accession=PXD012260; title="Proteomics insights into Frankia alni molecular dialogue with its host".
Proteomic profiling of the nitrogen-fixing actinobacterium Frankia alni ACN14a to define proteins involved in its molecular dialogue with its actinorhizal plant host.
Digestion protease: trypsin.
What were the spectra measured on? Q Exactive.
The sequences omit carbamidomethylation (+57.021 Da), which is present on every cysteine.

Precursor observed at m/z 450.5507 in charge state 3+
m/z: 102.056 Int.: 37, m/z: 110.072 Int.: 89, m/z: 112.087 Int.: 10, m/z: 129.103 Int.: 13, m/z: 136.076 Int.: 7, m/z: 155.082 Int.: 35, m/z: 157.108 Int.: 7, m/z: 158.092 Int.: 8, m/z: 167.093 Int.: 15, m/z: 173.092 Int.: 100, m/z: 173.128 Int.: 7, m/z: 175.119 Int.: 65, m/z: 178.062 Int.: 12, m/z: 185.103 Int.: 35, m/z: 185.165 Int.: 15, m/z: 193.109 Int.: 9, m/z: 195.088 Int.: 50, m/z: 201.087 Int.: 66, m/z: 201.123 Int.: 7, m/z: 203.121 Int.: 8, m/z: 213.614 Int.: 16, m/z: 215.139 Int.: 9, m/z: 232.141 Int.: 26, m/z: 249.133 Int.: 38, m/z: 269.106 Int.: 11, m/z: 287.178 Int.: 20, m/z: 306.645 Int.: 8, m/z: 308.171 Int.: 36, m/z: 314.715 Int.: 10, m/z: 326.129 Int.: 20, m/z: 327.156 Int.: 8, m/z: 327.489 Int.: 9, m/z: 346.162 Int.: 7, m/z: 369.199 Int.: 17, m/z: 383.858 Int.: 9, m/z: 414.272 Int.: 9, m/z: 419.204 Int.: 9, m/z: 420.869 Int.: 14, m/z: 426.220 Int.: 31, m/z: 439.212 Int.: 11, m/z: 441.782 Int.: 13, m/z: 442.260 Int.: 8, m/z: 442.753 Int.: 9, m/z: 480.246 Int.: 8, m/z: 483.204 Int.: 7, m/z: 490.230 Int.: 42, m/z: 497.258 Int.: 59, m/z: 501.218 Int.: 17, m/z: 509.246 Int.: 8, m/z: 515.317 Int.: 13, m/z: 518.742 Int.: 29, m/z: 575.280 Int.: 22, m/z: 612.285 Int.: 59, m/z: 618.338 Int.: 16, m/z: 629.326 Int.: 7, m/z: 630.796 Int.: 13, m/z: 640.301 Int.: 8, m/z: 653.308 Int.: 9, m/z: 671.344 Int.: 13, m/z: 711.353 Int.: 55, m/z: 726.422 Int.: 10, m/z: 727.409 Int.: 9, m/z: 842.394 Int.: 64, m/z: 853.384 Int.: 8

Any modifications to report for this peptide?
Nope.

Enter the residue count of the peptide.
Its length is 13 residues.

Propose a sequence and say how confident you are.
AELGHMVDAGHGR (confidence 99%)

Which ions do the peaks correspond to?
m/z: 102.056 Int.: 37 [imm E], m/z: 110.072 Int.: 89 [imm H], m/z: 112.087 Int.: 10 [imm R-NH3], m/z: 129.103 Int.: 13 [none], m/z: 136.076 Int.: 7 [none], m/z: 155.082 Int.: 35 [none], m/z: 157.108 Int.: 7 [y1-H2O+], m/z: 158.092 Int.: 8 [y1-NH3+], m/z: 167.093 Int.: 15 [internal-GH-CO], m/z: 173.092 Int.: 100 [a2+], m/z: 173.128 Int.: 7 [none], m/z: 175.119 Int.: 65 [y1+], m/z: 178.062 Int.: 12 [none], m/z: 185.103 Int.: 35 [y3++], m/z: 185.165 Int.: 15 [none], m/z: 193.109 Int.: 9 [none], m/z: 195.088 Int.: 50 [internal-GH], m/z: 201.087 Int.: 66 [b2+], m/z: 201.123 Int.: 7 [none], m/z: 203.121 Int.: 8 [none], m/z: 213.614 Int.: 16 [y4++], m/z: 215.139 Int.: 9 [none], m/z: 232.141 Int.: 26 [y2+], m/z: 249.133 Int.: 38 [y5++], m/z: 269.106 Int.: 11 [internal-HM], m/z: 287.178 Int.: 20 [none], m/z: 306.645 Int.: 8 [y6++], m/z: 308.171 Int.: 36 [internal-LGH], m/z: 314.715 Int.: 10 [none], m/z: 326.129 Int.: 20 [internal-GHM], m/z: 327.156 Int.: 8 [none], m/z: 327.489 Int.: 9 [none], m/z: 346.162 Int.: 7 [y10+++], m/z: 369.199 Int.: 17 [y3+], m/z: 383.858 Int.: 9 [y11+++], m/z: 414.272 Int.: 9 [none], m/z: 419.204 Int.: 9 [none], m/z: 420.869 Int.: 14 [none], m/z: 426.220 Int.: 31 [y4+], m/z: 439.212 Int.: 11 [internal-LGHM], m/z: 441.782 Int.: 13 [none], m/z: 442.260 Int.: 8 [none], m/z: 442.753 Int.: 9 [none], m/z: 480.246 Int.: 8 [none], m/z: 483.204 Int.: 7 [internal-HMVD], m/z: 490.230 Int.: 42 [y9++], m/z: 497.258 Int.: 59 [y5+], m/z: 501.218 Int.: 17 [none], m/z: 509.246 Int.: 8 [none], m/z: 515.317 Int.: 13 [none], m/z: 518.742 Int.: 29 [y10++], m/z: 575.280 Int.: 22 [y11++], m/z: 612.285 Int.: 59 [y6+], m/z: 618.338 Int.: 16 [none], m/z: 629.326 Int.: 7 [none], m/z: 630.796 Int.: 13 [y12-H2O++], m/z: 640.301 Int.: 8 [none], m/z: 653.308 Int.: 9 [none], m/z: 671.344 Int.: 13 [none], m/z: 711.353 Int.: 55 [y7+], m/z: 726.422 Int.: 10 [none], m/z: 727.409 Int.: 9 [none], m/z: 842.394 Int.: 64 [y8+], m/z: 853.384 Int.: 8 [b8+]